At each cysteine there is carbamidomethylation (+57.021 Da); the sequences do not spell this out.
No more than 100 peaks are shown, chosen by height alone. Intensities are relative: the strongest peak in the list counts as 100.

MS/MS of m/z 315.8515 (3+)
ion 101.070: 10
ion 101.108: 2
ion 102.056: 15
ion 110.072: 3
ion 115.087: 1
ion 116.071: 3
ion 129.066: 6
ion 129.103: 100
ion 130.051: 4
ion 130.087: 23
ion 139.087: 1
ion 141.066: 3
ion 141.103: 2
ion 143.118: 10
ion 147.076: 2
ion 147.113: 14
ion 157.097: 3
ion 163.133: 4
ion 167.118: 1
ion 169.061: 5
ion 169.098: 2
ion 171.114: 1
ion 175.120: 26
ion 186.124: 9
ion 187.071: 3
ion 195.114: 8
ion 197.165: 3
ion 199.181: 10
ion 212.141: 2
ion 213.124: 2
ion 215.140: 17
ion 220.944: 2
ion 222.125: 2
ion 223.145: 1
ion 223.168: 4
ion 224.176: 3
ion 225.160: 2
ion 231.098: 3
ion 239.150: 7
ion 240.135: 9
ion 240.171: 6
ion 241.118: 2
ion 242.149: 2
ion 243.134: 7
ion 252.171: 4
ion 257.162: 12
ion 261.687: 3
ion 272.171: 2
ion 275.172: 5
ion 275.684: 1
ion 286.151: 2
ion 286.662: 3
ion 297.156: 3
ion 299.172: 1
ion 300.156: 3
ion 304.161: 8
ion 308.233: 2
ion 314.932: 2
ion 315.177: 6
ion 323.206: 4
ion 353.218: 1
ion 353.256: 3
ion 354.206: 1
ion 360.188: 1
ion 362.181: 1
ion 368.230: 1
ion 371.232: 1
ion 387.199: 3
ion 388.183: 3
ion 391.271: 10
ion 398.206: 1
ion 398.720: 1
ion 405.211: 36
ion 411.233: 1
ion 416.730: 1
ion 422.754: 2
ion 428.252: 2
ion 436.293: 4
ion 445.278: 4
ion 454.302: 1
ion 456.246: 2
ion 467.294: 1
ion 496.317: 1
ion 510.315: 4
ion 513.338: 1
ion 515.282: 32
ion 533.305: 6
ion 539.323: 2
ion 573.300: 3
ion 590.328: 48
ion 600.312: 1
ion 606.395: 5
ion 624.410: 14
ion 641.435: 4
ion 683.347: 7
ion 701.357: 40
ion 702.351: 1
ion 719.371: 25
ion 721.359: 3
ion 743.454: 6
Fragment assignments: 590.328 y5, 701.357 y6-18, 405.211 y3, 175.120 y1, 719.371 y6, 102.056 Imm-E, 199.181 a2, 304.161 y2, 533.305 y4, 286.662 y5-18^2, 573.300 y5-17, 300.156 internal-IEG, 387.199 y3-18, 388.183 y3-17, 428.252 internal-IEGK, 101.108 Imm-K, 286.151 y2-18, 360.188 y6^2, 416.730 y7^2
Shortlist:
1) IIEGKTER - almost certain, 99%
Mods: none; Matched intensity: 34%; Cleavages seen: 7 of 7

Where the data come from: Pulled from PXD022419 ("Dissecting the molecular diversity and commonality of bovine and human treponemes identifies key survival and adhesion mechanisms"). Digest: trypsin. The data come from Q Exactive.